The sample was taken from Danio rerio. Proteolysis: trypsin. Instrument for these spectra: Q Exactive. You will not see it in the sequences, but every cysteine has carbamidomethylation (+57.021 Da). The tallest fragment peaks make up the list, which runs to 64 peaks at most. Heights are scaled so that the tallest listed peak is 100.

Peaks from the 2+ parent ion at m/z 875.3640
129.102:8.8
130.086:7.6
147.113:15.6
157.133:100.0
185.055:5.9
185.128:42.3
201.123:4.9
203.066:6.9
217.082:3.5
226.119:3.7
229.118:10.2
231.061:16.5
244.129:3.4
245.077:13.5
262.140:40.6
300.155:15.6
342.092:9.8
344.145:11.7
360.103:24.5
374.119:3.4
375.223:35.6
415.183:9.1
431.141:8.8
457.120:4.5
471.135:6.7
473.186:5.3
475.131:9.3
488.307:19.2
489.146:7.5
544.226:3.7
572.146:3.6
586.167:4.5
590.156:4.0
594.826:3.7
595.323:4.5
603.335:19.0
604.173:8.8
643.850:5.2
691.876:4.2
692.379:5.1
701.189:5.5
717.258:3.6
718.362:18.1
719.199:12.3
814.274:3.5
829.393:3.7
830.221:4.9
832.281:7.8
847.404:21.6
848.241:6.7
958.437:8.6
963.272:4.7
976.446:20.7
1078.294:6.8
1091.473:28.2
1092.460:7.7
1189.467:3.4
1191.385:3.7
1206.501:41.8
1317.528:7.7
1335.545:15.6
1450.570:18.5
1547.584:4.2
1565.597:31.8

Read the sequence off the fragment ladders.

At charge 2+, a precursor m/z of 875.3640 gives a neutral mass of 1748.713 Da.

y ions in order from the C-terminus, measured from water plus a proton (19.018):
y1 147.113: +128.095 = K
y2 262.140: +115.027 = D
y3 375.223: +113.083 = L/I
y4 488.307: +113.084 = L/I
y5 603.335: +115.028 = D
y6 718.362: +115.027 = D
y7 847.404: +129.042 = E
y8 976.446: +129.042 = E
y9 1091.473: +115.027 = D
y10 1206.501: +115.028 = D
y11 1335.545: +129.044 = E
y12 1450.570: +115.025 = D
y13 1565.597: +115.027 = D
From the end of the y ladder to the whole peptide (MH+): 184.12 = possibly A + L/I (order not shown)

b ions: N-terminus first, starting mass one proton (1.007):
b2 185.128: +184.121 = possibly A + L/I (order not shown)
b3 300.155: +115.027 = D
b4 415.183: +115.028 = D
b5 544.226: +129.043 = E

Putting the steps together: <184.121>DDEDDEEDDLLDK. This is not a full sequence. L stands for leucine or isoleucine, which have the same mass.

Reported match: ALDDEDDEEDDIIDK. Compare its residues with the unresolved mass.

Gap 184.121 -> AL (184.121)
Its calculated mass is 1748.711 Da, and the precursor gives 1748.713.

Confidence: 0.99
Matched peaks: 147.113 y1, 262.140 y2, 375.223 y3, 488.307 y4, 603.335 y5, 718.362 y6, 847.404 y7, 976.446 y8, 1091.473 y9, 1206.501 y10, 1335.545 y11, 1450.570 y12, 1565.597 y13, 185.128 b2, 300.155 b3, 415.183 b4, 544.226 b5, 129.102 y1-H2O, 130.086 y1-NH3, 244.129 y2-H2O, 829.393 y7-H2O, 958.437 y8-H2O, 1189.467 y10-NH3, 1317.528 y11-H2O, 1547.584 y13-H2O, 157.133 a2, 201.123 internal-LD-CO, 203.066 internal-DD-CO, 217.082 internal-DE-CO, 229.118 internal-LD, 231.061 internal-DD, 245.077 internal-DE, 342.092 internal-DDE-H2O, 344.145 internal-LDD, 360.103 internal-DDE, 374.119 internal-DEE, 473.186 internal-LDDE, 475.131 internal-DDED, 489.146 internal-EDDE